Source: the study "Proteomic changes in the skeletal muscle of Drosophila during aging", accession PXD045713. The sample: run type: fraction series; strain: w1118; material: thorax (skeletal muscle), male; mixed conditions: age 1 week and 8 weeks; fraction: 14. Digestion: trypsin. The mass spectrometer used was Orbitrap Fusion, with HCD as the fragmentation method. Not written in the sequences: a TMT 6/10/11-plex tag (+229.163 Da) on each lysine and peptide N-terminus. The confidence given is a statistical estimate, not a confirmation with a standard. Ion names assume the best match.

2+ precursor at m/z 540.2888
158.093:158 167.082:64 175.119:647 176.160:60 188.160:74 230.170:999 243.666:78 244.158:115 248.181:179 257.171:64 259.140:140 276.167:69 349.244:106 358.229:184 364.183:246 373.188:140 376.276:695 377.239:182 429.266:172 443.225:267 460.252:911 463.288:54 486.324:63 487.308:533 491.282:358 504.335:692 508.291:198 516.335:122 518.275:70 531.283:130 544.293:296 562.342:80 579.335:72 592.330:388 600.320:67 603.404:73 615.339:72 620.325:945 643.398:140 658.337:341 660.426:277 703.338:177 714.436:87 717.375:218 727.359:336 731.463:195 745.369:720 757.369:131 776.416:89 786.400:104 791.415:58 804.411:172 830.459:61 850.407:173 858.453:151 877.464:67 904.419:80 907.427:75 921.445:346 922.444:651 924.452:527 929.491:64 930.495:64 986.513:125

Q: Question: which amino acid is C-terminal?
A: Arginine (R)

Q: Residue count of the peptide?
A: Peptide length = 7 residues.

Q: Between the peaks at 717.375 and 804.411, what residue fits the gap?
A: The gap comes to 87.036. The residue that fits is serine (S), residue mass 87.032.

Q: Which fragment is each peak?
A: y1-17 at 158.093, y1 at 175.119, whole tag at 230.170, y2-17 at 259.140, y2 at 276.167, a1 at 349.244, b1 at 377.239, y4-17 at 443.225, y4 at 460.252, a2 at 463.288, b2 at 491.282, p-18^2 at 531.283, a3 at 592.330, b3 at 620.325, y6 at 703.338, b4 at 717.375, a5 at 776.416, b5-18 at 786.400, b5 at 804.411

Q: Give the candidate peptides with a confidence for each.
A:
#1 FNEPSTR | 0.99

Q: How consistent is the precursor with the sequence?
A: m/z calculated: 540.2878. Resulting error: +1.9 ppm.